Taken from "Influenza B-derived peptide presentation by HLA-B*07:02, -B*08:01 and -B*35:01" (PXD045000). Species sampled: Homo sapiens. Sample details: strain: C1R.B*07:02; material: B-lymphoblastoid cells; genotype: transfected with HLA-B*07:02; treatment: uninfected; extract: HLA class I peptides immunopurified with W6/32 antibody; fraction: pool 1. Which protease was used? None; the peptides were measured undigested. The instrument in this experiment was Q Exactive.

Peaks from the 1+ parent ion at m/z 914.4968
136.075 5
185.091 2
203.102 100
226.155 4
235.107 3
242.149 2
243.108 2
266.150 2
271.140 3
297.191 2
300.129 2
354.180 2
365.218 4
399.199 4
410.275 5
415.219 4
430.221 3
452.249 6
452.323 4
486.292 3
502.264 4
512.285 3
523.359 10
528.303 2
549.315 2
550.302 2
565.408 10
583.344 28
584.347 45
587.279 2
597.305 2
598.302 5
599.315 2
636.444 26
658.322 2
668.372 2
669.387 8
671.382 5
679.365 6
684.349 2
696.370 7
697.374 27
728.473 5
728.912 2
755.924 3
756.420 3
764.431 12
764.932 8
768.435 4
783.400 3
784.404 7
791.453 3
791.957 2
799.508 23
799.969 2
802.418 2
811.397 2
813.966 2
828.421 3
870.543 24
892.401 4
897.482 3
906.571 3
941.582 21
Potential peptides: {"FPSPPAVSI": "fairly confident"}
Modifications: none
Elemental formula: C44H67N9O12
Bond coverage: 5 of 8
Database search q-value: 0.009
Source protein: Pogo transposable element with ZNF domain (POGZ, Q7Z3K3)
Taxon: Homo sapiens
Observed mass: 913.490 Da
Assigned peaks: 583.344 (y6); 696.370 (b7); 783.400 (b8); 486.292 (y5); 668.372 (a7); 597.305 (b6)